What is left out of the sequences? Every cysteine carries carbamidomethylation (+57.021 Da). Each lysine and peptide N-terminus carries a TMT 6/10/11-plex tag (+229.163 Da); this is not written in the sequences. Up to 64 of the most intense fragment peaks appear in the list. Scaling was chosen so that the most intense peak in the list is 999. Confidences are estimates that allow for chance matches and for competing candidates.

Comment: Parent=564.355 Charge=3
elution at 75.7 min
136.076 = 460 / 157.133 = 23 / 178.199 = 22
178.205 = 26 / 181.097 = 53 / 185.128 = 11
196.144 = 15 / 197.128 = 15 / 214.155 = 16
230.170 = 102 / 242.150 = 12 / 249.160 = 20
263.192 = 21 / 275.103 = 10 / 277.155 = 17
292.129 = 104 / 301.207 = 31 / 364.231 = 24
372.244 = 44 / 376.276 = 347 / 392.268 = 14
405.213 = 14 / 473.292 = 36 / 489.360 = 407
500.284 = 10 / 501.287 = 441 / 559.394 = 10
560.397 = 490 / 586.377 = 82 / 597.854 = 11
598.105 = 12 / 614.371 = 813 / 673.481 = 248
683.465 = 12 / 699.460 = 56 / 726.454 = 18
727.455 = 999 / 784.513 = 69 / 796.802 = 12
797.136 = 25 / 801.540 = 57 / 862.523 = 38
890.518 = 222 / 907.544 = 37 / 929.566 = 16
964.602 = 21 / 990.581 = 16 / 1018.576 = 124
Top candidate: AAEILYQLALK
Assignment confidence: firm
Modifications: only the fixed ones
Molecular formula: C74[13C]8H137N15[15N]2O20
Theoretical neutral mass: 1690.0435 Da
Bond coverage: 10 of 10
Source protein: Alpha-mannosidase 2 (Man2a1, P27046)
Position in protein: 526-536
Precursor neutral mass: 1690.043 Da
Order taken from the database: none
Assignments:
136.076 = 460 Y immonium / 157.133 = 23 internal LA-CO / 178.199 = 22 n/a
178.205 = 26 n/a / 181.097 = 53 n/a / 185.128 = 11 internal LA
196.144 = 15 n/a / 197.128 = 15 n/a / 214.155 = 16 internal QL-CO
230.170 = 102 cleaved tag / 242.150 = 12 internal QL / 249.160 = 20 internal LY-CO
263.192 = 21 n/a / 275.103 = 10 n/a / 277.155 = 17 internal LY
292.129 = 104 internal YQ / 301.207 = 31 b_1 / 364.231 = 24 n/a
372.244 = 44 b_2 / 376.276 = 347 y_1 / 392.268 = 14 n/a
405.213 = 14 internal LYQ / 473.292 = 36 a_3 / 489.360 = 407 y_2
500.284 = 10 n/a / 501.287 = 441 b_3 / 559.394 = 10 n/a
560.397 = 490 y_3 / 586.377 = 82 a_4 / 597.854 = 11 n/a
598.105 = 12 n/a / 614.371 = 813 b_4 / 673.481 = 248 y_4
683.465 = 12 n/a / 699.460 = 56 a_5 / 726.454 = 18 n/a
727.455 = 999 b_5 / 784.513 = 69 y_5-NH3 / 796.802 = 12 n/a
797.136 = 25 n/a / 801.540 = 57 y_5 / 862.523 = 38 a_6
890.518 = 222 b_6 / 907.544 = 37 n/a / 929.566 = 16 n/a
964.602 = 21 y_6 / 990.581 = 16 a_7 / 1018.576 = 124 b_7

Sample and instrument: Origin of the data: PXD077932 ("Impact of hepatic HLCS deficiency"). This one is from Mus musculus. The sample was digested using trypsin. Measured on Orbitrap Fusion Lumos (HCD).